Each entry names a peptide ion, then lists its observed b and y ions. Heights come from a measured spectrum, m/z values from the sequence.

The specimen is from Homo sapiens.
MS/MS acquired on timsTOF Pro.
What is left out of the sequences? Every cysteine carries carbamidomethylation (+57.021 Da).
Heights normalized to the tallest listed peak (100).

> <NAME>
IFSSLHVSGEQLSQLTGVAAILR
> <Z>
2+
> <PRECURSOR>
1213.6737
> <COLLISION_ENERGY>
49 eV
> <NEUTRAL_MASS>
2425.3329
Mz:288.203, ab:37, assignment:y2
Mz:348.192, ab:71, assignment:b3
Mz:472.324, ab:73, assignment:y4
Mz:543.361, ab:82, assignment:y5
Mz:548.308, ab:82, assignment:b5
Mz:685.367, ab:57, assignment:b6
Mz:699.451, ab:48, assignment:y7
Mz:784.435, ab:61, assignment:b7
Mz:800.499, ab:46, assignment:y8
Mz:871.467, ab:100, assignment:b8
Mz:913.583, ab:52, assignment:y9
Mz:1041.641, ab:70, assignment:y10
Mz:1128.674, ab:33, assignment:y11
Mz:1185.590, ab:29, assignment:b11
Mz:1298.674, ab:78, assignment:b12
Mz:1369.816, ab:34, assignment:y13
Mz:1385.706, ab:34, assignment:b13
Mz:1555.880, ab:14, assignment:y15
END

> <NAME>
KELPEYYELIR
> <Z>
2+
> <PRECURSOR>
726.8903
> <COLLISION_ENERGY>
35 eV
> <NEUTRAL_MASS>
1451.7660
Mz:258.145, ab:30, assignment:b2
Mz:288.203, ab:26, assignment:y2
Mz:371.229, ab:100, assignment:b3
Mz:401.287, ab:45, assignment:y3
Mz:468.282, ab:24, assignment:b4
Mz:530.330, ab:82, assignment:y4
Mz:597.324, ab:45, assignment:b5
Mz:693.393, ab:44, assignment:y5
Mz:760.388, ab:13, assignment:b6
Mz:856.456, ab:56, assignment:y6
Mz:985.499, ab:31, assignment:y7
Mz:1082.552, ab:96, assignment:y8
Mz:1165.578, ab:19, assignment:b9
Mz:1195.636, ab:36, assignment:y9
Mz:1278.662, ab:14, assignment:b10
Mz:1324.678, ab:27, assignment:y10
END

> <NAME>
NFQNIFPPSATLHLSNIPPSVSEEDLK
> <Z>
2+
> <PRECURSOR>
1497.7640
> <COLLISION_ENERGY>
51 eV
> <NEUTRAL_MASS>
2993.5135
Mz:504.220, ab:81, assignment:b4
Mz:617.304, ab:18, assignment:b5
Mz:764.373, ab:100, assignment:b6
Mz:819.409, ab:49, assignment:y7
Mz:1003.494, ab:72, assignment:y9
Mz:1100.547, ab:21, assignment:y10
Mz:1116.547, ab:98, assignment:b10
END

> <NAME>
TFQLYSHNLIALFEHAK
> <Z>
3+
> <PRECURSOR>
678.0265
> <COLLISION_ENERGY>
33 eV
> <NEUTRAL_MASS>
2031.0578
Mz:218.150, ab:34, assignment:y2
Mz:249.123, ab:50, assignment:b2
Mz:355.209, ab:47, assignment:y3
Mz:372.706, ab:28, assignment:y6++
Mz:377.182, ab:27, assignment:b3
Mz:408.224, ab:42, assignment:y7++
Mz:464.766, ab:24, assignment:y8++
Mz:484.251, ab:33, assignment:y4
Mz:490.266, ab:27, assignment:b4
Mz:496.235, ab:35, assignment:b8++
Mz:552.777, ab:49, assignment:b9++
Mz:578.330, ab:19, assignment:y10++
Mz:631.320, ab:69, assignment:y5
Mz:644.838, ab:24, assignment:b11++
Mz:646.859, ab:30, assignment:y11++
Mz:653.329, ab:28, assignment:b5
Mz:690.375, ab:24, assignment:y12++
Mz:701.380, ab:25, assignment:b12++
Mz:740.361, ab:23, assignment:b6
Mz:744.404, ab:100, assignment:y6
Mz:771.907, ab:34, assignment:y13++
Mz:815.441, ab:91, assignment:y7
Mz:828.449, ab:41, assignment:y14++
Mz:877.420, ab:5, assignment:b7
Mz:892.478, ab:57, assignment:y15++
Mz:928.525, ab:60, assignment:y8
Mz:966.012, ab:10, assignment:y16++
Mz:991.463, ab:50, assignment:b8
Mz:1041.609, ab:20, assignment:y9
Mz:1104.547, ab:24, assignment:b9
Mz:1155.652, ab:20, assignment:y10
Mz:1217.631, ab:5, assignment:b10
Mz:1288.668, ab:31, assignment:b11
Mz:1292.711, ab:18, assignment:y11
Mz:1379.743, ab:5, assignment:y12
Mz:1542.806, ab:10, assignment:y13
END

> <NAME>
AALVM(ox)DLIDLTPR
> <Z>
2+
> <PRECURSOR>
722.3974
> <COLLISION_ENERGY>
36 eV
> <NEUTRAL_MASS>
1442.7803
Mz:256.166, ab:80, assignment:b3
Mz:272.172, ab:100, assignment:y2
Mz:373.219, ab:62, assignment:y3
Mz:486.303, ab:72, assignment:y4
Mz:601.330, ab:35, assignment:y5
Mz:617.296, ab:39, assignment:b6
Mz:714.414, ab:67, assignment:y6
Mz:827.499, ab:61, assignment:y7
Mz:942.525, ab:52, assignment:y8
Mz:1089.561, ab:11, assignment:y9
Mz:1188.629, ab:60, assignment:y10
END

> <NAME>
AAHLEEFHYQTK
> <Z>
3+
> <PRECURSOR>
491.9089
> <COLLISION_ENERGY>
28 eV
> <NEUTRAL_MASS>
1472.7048
Mz:197.116, ab:26, assignment:b4++
Mz:248.160, ab:51, assignment:y2
Mz:261.637, ab:21, assignment:b5++
Mz:280.140, ab:100, assignment:b3
Mz:326.158, ab:47, assignment:b6++
Mz:338.674, ab:50, assignment:y5++
Mz:376.219, ab:63, assignment:y3
Mz:393.224, ab:78, assignment:b4
Mz:468.222, ab:59, assignment:b8++
Mz:522.267, ab:61, assignment:b5
Mz:539.282, ab:70, assignment:y4
Mz:541.251, ab:45, assignment:y8++
Mz:597.793, ab:82, assignment:y9++
Mz:613.783, ab:72, assignment:b10++
Mz:651.310, ab:44, assignment:b6
Mz:666.323, ab:99, assignment:y10++
Mz:676.341, ab:22, assignment:y5
Mz:798.378, ab:74, assignment:b7
Mz:823.410, ab:10, assignment:y6
Mz:935.437, ab:58, assignment:b8
Mz:952.452, ab:50, assignment:y7
Mz:1081.495, ab:42, assignment:y8
END

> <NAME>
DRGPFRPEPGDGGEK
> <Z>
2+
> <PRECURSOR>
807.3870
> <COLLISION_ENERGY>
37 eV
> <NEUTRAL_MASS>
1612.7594
Mz:329.157, ab:64, assignment:b3
Mz:390.198, ab:72, assignment:y4
Mz:659.299, ab:34, assignment:y7
Mz:729.379, ab:31, assignment:b6
Mz:885.395, ab:84, assignment:y9
Mz:955.474, ab:15, assignment:b8
Mz:1224.576, ab:100, assignment:b11
END

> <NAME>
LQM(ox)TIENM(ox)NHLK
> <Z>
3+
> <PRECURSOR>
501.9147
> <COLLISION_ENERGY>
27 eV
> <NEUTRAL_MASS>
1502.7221
Mz:199.132, ab:10, assignment:y3++
Mz:242.150, ab:39, assignment:b2
Mz:260.197, ab:51, assignment:y2
Mz:386.692, ab:11, assignment:y6++
Mz:389.185, ab:23, assignment:b3
Mz:490.233, ab:73, assignment:b4
Mz:511.299, ab:36, assignment:y4
Mz:558.279, ab:63, assignment:y9++
Mz:603.317, ab:22, assignment:b5
Mz:631.797, ab:100, assignment:y10++
Mz:658.334, ab:84, assignment:y5
Mz:732.360, ab:27, assignment:b6
Mz:772.377, ab:43, assignment:y6
Mz:846.403, ab:24, assignment:b7
Mz:901.420, ab:11, assignment:y7
Mz:1014.504, ab:25, assignment:y8
Mz:1115.551, ab:21, assignment:y9
END

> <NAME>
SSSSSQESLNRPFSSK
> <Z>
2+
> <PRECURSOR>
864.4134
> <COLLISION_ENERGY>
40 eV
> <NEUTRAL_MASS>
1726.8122
Mz:234.145, ab:58, assignment:y2
Mz:321.177, ab:38, assignment:y3
Mz:436.167, ab:10, assignment:b5
Mz:468.245, ab:63, assignment:y4
Mz:564.226, ab:53, assignment:b6
Mz:565.298, ab:100, assignment:y5
Mz:693.269, ab:21, assignment:b7
Mz:721.399, ab:55, assignment:y6
Mz:780.301, ab:31, assignment:b8
Mz:835.442, ab:41, assignment:y7
Mz:893.385, ab:51, assignment:b9
Mz:948.526, ab:48, assignment:y8
Mz:1035.558, ab:30, assignment:y9
Mz:1163.529, ab:42, assignment:b11
Mz:1164.601, ab:75, assignment:y10
Mz:1292.659, ab:40, assignment:y11
Mz:1379.691, ab:56, assignment:y12
Mz:1407.650, ab:11, assignment:b13
END

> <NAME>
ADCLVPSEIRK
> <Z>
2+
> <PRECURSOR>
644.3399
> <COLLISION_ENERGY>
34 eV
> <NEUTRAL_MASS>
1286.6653
Mz:347.102, ab:56, assignment:b3
Mz:416.298, ab:14, assignment:y3
Mz:460.186, ab:43, assignment:b4
Mz:545.341, ab:18, assignment:y4
Mz:559.254, ab:33, assignment:b5
Mz:632.373, ab:35, assignment:y5
Mz:729.425, ab:100, assignment:y6
Mz:828.494, ab:37, assignment:y7
Mz:872.382, ab:9, assignment:b8
Mz:941.578, ab:16, assignment:y8
Mz:1101.609, ab:27, assignment:y9
Mz:1141.567, ab:14, assignment:b10
END

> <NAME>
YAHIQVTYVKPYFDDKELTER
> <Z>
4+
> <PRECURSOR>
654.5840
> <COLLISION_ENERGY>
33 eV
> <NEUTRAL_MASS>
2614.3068
Mz:235.108, ab:35, assignment:b2
Mz:372.167, ab:79, assignment:b3
Mz:388.219, ab:22, assignment:y6++
Mz:405.209, ab:99, assignment:y3
Mz:407.216, ab:12, assignment:b7++
Mz:445.733, ab:73, assignment:y7++
Mz:485.251, ab:69, assignment:b4
Mz:503.246, ab:17, assignment:y8++
Mz:518.293, ab:63, assignment:y4
Mz:576.780, ab:38, assignment:y9++
Mz:602.330, ab:13, assignment:b10++
Mz:613.309, ab:65, assignment:b5
Mz:647.336, ab:60, assignment:y5
Mz:650.856, ab:29, assignment:b11++
Mz:658.312, ab:73, assignment:y10++
Mz:706.838, ab:100, assignment:y11++
Mz:712.378, ab:29, assignment:b6
Mz:732.388, ab:35, assignment:b12++
Mz:770.886, ab:61, assignment:y12++
Mz:775.431, ab:50, assignment:y6
Mz:813.425, ab:32, assignment:b7
Mz:820.420, ab:40, assignment:y13++
Mz:863.435, ab:20, assignment:b14++
Mz:890.458, ab:15, assignment:y7
Mz:901.952, ab:21, assignment:y14++
Mz:920.949, ab:5, assignment:b15++
Mz:952.475, ab:35, assignment:y15++
Mz:976.489, ab:54, assignment:b8
Mz:1002.010, ab:5, assignment:y16++
Mz:1005.485, ab:53, assignment:y8
Mz:1066.039, ab:31, assignment:y17++
Mz:1075.557, ab:6, assignment:b9
Mz:1152.553, ab:27, assignment:y9
Mz:1315.616, ab:5, assignment:y10
Mz:1412.669, ab:6, assignment:y11
END